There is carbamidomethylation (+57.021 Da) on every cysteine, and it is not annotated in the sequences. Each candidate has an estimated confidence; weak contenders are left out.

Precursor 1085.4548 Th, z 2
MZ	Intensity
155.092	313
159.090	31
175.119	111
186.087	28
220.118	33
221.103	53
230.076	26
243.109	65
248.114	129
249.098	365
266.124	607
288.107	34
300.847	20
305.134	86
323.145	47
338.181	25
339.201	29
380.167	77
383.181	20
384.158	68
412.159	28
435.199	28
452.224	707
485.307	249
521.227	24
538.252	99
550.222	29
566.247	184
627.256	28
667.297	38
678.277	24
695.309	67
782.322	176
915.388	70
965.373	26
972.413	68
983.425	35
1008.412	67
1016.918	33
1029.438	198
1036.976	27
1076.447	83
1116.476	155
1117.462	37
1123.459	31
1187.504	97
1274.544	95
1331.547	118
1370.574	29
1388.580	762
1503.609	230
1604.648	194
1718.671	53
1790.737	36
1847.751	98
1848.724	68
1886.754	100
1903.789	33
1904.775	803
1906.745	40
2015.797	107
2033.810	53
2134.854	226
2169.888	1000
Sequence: HQGGWTDGGSASGGGYQDGGYR [0.99]
Mods: none
Explained intensity: 84%
Backbone bonds with an ion: 18 of 21
Protein: Protein FAM98A (Fam98a, Q5FWT1)
Location: 378-399
Organism: Rattus norvegicus
Order not fixed by the main ion series: G15-Y16, Q17-D18
Ion assignments: W immonium = 159.090 | y1 = 175.119 | QG internal = 186.087 | DGG internal = 230.076 | QGG internal = 243.109 | b2-H2O = 248.114 | b2-NH3 = 249.098 | b2 = 266.124 | b3-H2O = 305.134 | b3 = 323.145 | y2 = 338.181 | b4 = 380.167 | y4-NH3 = 435.199 | y4 = 452.224 | a5 = 538.252 | y5-NH3 = 550.222 | b5 = 566.247 | b6 = 667.297 | y6-NH3 = 678.277 | y6 = 695.309 | b7 = 782.322 | y8 = 915.388 | b10-H2O = 965.373 | y9 = 972.413 | y21-NH3++ = 1008.412 | y21++ = 1016.918 | y10 = 1029.438 | precursor-H2O++ = 1076.447 | y11 = 1116.476 | b12-H2O = 1123.459 | y12 = 1187.504 | y13 = 1274.544 | y14 = 1331.547 | y15-H2O = 1370.574 | y15 = 1388.580 | y16 = 1503.609 | y17 = 1604.648 | b18 = 1718.671 | y18 = 1790.737 | y19 = 1847.751 | y20-H2O = 1886.754 | y20 = 1904.775 | y21-NH3 = 2015.797 | precursor = 2169.888

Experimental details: This sample is of Rattus norvegicus origin. BMSCs after 24 h cyclic tensile strain lysed in IP buffer; immunoprecipitation with anti-IPO7 or IgG on Protein A/G magnetic beads; LC-MS/MS on Q Exactive with HCD fragmentation. The sample: material: bone marrow mesenchymal stem cells (lysate); pull-down: anti-IPO7 antibody; extract: immunoprecipitate. The peptides result from digestion with trypsin. What were the spectra measured on? Q Exactive. The peak lists were processed by MaxQuant, which moves fragments of known charge to their 1+ m/z.